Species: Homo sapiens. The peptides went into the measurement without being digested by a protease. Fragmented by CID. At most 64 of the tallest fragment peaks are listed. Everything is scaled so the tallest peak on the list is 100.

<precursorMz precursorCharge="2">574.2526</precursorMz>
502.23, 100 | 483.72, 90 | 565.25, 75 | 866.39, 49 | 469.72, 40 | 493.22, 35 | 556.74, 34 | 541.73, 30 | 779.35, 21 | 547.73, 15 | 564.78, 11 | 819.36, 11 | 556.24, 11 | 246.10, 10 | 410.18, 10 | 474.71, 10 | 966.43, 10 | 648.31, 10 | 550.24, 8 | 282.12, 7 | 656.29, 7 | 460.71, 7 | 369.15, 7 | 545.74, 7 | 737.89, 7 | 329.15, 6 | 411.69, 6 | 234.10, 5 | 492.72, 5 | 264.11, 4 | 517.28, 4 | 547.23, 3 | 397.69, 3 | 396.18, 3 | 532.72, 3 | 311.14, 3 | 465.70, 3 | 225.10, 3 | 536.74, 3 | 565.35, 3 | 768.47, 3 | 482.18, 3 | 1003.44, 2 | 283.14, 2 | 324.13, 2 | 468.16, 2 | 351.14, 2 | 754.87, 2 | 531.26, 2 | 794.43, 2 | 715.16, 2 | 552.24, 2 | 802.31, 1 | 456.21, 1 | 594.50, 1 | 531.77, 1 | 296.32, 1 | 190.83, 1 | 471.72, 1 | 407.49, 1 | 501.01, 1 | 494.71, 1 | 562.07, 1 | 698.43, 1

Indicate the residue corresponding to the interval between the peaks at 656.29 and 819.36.
The peaks are 163.07 apart, matching tyrosine (Y) with residue mass 163.06.

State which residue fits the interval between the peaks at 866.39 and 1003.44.
The gap amounts to 137.05; the matching residue is histidine (H) at residue mass 137.06.

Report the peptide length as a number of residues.
Peptide length = 9 residues.

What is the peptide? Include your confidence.
GSHSMRYFY
ID confidence: secure, 99%

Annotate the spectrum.
329.15 -> y2+ +FY | 648.31 -> y4+ +RY | 779.35 -> y5+ +M | 866.39 -> y6+ +S | 1003.44 -> y7+ +H | 502.23 -> y7++ | 545.74 -> y8++ +S | 282.12 -> b3+ +GSH | 369.15 -> b4+ +S | 656.29 -> b6+ +MR | 819.36 -> b7+ +Y | 410.18 -> b7++ | 966.43 -> b8+ +F | 483.72 -> b8++ | 311.14 -> y2-H2O+ | 493.22 -> y7-H2O++ | 536.74 -> y8-H2O++ | 264.11 -> b3-H2O+ | 482.18 -> b5-H2O+ | 474.71 -> b8-H2O++ | 565.25 -> prec-H2O++

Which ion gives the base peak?
It is y7++ at m/z 502.23: the last 7 residues (HSMRYFY), charge 2+.